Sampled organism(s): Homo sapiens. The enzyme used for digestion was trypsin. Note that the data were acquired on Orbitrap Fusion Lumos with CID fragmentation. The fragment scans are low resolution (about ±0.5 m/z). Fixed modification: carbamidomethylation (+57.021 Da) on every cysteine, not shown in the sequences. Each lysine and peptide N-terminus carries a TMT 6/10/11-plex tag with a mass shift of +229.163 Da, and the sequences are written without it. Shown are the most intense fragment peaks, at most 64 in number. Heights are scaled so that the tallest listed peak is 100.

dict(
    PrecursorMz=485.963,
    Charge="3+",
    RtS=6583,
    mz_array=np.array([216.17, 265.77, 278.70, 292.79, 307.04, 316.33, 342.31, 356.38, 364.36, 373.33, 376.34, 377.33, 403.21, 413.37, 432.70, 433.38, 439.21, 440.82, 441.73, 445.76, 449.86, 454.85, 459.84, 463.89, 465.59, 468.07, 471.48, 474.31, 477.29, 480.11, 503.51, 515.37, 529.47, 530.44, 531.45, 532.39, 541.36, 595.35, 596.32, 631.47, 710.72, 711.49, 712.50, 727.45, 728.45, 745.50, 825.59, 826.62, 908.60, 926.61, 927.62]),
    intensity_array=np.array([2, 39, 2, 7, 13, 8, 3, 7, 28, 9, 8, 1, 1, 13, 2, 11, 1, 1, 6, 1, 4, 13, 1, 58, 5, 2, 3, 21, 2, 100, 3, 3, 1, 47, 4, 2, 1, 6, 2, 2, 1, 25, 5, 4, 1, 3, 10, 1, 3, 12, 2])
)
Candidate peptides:
1. VWPVNTPGK - 99%
Modified residues: only the fixed ones; Formula: C63[13C]8H112N14[15N]2O16; Theoretical neutral mass: 1454.8651 Da; Matched intensity: 84%; Cleavages seen: 6 of 8; Protein match: CWF19-like protein 2 (CWF19L2, Q2TBE0); Observed mass: 1454.867 Da; Order not fixed by the main ion series: V1-W2, P3-V4
Peak assignments: y1 +K (376.34), y2 +G (433.38), y3 +P (530.44), y3 2+ (265.77), y4 +T (631.47), y4 2+ (316.33), y5 +N (745.50), y5 2+ (373.33), y7 2+ +PV (471.48), b2 +VW (515.37), b4 +PV (711.49), b4 2+ (356.38), b5 +N (825.59), b5 2+ (413.37), b6 +T (926.61), b6 2+ (463.89), y5-H2O 2+ (364.36), b6-H2O (908.60), b6-H2O 2+ (454.85), b7-H2O 2+ (503.51), b3 2+ or y4-H2O 2+ (307.04), precursor-H2O 3+ (480.11), y1 isotope (377.33), y3 isotope (531.45), b4 isotope (712.50), b6 isotope (927.62)